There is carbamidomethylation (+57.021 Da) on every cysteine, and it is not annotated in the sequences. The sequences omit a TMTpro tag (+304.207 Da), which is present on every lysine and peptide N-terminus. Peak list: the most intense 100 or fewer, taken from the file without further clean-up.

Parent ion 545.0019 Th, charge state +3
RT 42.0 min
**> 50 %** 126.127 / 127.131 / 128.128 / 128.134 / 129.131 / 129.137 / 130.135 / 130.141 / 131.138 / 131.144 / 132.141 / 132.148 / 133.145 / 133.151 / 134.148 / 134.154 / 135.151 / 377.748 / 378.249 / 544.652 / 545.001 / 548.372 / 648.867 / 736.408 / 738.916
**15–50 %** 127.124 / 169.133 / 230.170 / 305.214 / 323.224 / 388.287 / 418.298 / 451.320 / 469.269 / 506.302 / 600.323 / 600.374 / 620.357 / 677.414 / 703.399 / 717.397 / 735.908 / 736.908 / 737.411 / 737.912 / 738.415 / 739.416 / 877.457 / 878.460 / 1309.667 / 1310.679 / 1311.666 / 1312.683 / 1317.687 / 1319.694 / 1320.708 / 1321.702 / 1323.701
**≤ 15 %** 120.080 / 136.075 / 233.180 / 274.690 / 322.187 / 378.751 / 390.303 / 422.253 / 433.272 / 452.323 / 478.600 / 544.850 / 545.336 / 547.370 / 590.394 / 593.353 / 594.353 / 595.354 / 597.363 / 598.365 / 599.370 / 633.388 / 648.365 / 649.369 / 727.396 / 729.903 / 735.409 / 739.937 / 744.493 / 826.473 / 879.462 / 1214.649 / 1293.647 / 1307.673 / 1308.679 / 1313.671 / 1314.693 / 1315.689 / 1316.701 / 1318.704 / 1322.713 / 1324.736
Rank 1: GRVPELPEK
Estimated confidence: 0.90
Calculated mass: 1631.9856 Da | Error: -1.0 ppm | Source protein: Zinc finger CCCH domain-containing protein 13 (ZC3H13, Q5T200) | Taxon: Homo sapiens | Order not shown by the fragments: G1-E5, P7-E8
Fragment ions: {"451.320": "y_1", "677.414": "y_3", "422.253": "b_5^2", "600.374": "b_3-NH3", "826.473": "b_5-NH3", "545.001": "p^3", "305.214": "whole tag", "126.127": "reporter", "127.124": "reporter", "127.131": "reporter", "128.128": "reporter", "128.134": "reporter", "129.131": "reporter", "129.137": "reporter", "130.135": "reporter", "130.141": "reporter", "131.138": "reporter", "131.144": "reporter", "132.141": "reporter", "132.148": "reporter", "133.145": "reporter", "133.151": "reporter", "134.148": "reporter", "134.154": "reporter", "135.151": "reporter", "452.323": "y_1 iso1", "545.336": "p^3 iso1"}

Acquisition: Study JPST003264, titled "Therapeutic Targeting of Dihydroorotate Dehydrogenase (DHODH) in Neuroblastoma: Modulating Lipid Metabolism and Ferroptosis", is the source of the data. Species of origin: Homo sapiens. Digestion was done with trypsin. Instrument: Orbitrap Fusion Lumos; fragmentation: HCD.